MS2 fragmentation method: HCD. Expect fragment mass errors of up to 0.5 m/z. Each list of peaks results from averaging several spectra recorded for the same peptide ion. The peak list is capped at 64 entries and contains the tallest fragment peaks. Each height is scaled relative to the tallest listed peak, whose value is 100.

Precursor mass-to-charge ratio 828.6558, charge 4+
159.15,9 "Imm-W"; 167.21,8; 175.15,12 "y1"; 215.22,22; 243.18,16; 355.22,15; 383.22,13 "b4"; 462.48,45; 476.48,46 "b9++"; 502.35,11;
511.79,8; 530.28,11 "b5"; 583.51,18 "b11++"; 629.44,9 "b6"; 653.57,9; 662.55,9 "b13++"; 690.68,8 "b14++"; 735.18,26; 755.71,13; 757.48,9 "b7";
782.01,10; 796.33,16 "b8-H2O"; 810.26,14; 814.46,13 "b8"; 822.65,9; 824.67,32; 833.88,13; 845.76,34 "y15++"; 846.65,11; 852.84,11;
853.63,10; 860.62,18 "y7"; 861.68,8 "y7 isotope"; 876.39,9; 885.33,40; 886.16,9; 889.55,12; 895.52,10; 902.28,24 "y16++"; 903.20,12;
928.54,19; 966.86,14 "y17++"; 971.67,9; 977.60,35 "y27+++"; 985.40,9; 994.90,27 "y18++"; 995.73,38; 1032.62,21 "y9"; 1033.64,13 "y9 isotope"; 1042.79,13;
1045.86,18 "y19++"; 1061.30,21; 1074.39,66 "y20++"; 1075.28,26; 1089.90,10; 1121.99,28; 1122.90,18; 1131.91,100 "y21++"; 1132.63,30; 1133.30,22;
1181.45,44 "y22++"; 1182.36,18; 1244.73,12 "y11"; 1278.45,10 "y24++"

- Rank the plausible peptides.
  MGGHFVQGHVDGTGEIAAFRPDGDSLWVTVR
P(correct): 99%

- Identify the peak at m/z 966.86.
  The peak at m/z 966.86 belongs to y17++, i.e. the last 17 residues (EIAAFRPDGDSLWVTVR), charge 2+.

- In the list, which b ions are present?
  b4, b5, b6, b7, b8, b9, b11, b13 and b14.

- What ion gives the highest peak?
  The identity of the m/z 1131.91 peak is y21++: the last 21 residues (DGTGEIAAFRPDGDSLWVTVR), charge 2+.